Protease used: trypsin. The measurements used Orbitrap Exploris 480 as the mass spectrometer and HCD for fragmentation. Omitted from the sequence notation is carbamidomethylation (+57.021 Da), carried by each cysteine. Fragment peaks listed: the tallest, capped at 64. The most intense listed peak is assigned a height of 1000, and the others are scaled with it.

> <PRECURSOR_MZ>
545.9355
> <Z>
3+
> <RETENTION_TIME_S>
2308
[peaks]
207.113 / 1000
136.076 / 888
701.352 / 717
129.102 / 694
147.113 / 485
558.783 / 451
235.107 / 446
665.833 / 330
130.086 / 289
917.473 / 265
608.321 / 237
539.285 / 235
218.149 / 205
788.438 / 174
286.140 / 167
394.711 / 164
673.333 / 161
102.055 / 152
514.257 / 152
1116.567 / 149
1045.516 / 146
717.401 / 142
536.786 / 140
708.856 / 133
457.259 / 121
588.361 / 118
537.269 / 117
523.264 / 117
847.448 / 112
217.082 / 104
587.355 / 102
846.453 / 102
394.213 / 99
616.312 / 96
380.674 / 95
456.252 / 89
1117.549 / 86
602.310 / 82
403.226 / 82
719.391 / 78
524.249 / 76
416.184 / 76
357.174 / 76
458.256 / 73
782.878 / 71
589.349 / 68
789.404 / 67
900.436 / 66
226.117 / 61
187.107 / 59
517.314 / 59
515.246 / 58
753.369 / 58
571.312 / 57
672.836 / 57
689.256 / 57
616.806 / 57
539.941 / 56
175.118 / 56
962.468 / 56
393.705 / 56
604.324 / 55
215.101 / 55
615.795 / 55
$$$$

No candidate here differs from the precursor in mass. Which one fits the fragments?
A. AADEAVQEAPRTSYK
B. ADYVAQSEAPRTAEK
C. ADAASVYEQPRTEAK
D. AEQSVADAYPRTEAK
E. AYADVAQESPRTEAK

Option E, AYADVAQESPRTEAK. Matched b and y ions: 2 for A, 4 for B, 5 for C, 5 for D and 14 for E.

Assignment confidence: almost certain
Ions assigned: 147.11 = y_1; 218.15 = y_2; 788.44 = y_7; 394.71 = y_7²⁺; 917.47 = y_8; 1045.52 = y_9; 523.26 = y_9²⁺; 1116.57 = y_10; 558.78 = y_10²⁺; 608.32 = y_11²⁺; 665.83 = y_12²⁺; 701.35 = y_13²⁺; 782.88 = y_14²⁺; 235.11 = b_2; 129.10 = y_1-H2O; 130.09 = y_1-NH3; 900.44 = y_8-NH3; 514.26 = y_9-H2O²⁺; 207.11 = a_2; 539.94 = p-H2O³⁺; 187.11 = int DV-CO; 215.10 = int DV; 217.08 = int ES; 286.14 = int ADV; 357.17 = int ADVA; 102.06 = imm(E); 136.08 = imm(Y)